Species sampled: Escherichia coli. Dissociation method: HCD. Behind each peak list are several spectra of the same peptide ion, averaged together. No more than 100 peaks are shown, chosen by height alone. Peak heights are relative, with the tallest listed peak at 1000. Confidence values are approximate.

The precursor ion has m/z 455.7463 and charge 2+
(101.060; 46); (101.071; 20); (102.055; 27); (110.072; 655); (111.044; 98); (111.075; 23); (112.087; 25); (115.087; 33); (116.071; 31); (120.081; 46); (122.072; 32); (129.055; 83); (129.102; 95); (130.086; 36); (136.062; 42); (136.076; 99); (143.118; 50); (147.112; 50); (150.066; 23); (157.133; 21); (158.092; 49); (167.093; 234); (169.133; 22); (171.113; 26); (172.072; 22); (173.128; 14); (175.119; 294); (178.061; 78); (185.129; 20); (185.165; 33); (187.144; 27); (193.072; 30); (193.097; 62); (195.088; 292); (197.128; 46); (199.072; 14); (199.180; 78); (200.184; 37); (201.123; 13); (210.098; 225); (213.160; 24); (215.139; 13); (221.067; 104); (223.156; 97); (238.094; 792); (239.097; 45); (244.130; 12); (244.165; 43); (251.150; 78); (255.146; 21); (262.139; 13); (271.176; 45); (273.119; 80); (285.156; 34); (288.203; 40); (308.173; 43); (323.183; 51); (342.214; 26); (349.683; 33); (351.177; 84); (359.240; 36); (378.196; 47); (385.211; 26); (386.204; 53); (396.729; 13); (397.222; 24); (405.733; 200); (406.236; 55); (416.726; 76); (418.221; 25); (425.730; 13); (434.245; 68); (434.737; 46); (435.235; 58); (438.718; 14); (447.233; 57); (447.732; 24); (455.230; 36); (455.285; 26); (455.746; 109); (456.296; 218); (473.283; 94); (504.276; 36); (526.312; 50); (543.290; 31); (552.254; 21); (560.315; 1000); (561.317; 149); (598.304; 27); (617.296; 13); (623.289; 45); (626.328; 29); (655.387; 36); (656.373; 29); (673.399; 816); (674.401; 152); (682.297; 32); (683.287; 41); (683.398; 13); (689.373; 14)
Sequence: [Carbamyl]-GHISNAIR
Chance of being right: 99%
Competing matches: none found
Modifications: carbamylation on the N-terminus
Elemental formula: C37H63N15O12
Calculated monoisotopic mass: 909.4781 Da
Share of listed intensity explained: 65%
Bonds covered: 7 of 7
Protein match: Acetylornithine deacetylase (argE, P23908)
Protein positions: 181-188
Organism: Escherichia coli
Residues the ladder does not order: none
Peak assignments:
ion	m/z
y5	560.315
y6	673.399
b2	238.094
immonium H	110.072
y1	175.119
a2	210.098
y7 2+	405.733
y6 13C	674.401
y5 13C	561.317
precursor 2+	455.746
int(HI-CO)	223.156
y4	473.283
b3	351.177
int(SNA)	273.119
int(HI)	251.150
precursor-NH3 2+	447.233
y7 2+ 13C	406.236
int(ISNA)	386.204
a3	323.183
y1-NH3	158.092
b6	623.289
b2 13C	239.097
y2-NH3	271.176
y2	288.203
y6-H2O	655.387
y3	359.240
y5-NH3	543.290
y6-NH3	656.373
y3-NH3	342.214
immonium R-NH3	112.087
y7-NH3 2+	397.222
precursor-NH3 2+ 13C	447.732
immonium H 13C	111.075
b5	552.254
int(AI-CO)	157.133
int(AI)	185.129
int(IS-CO)	173.128
int(IS)	201.123
y7-H2O 2+	396.729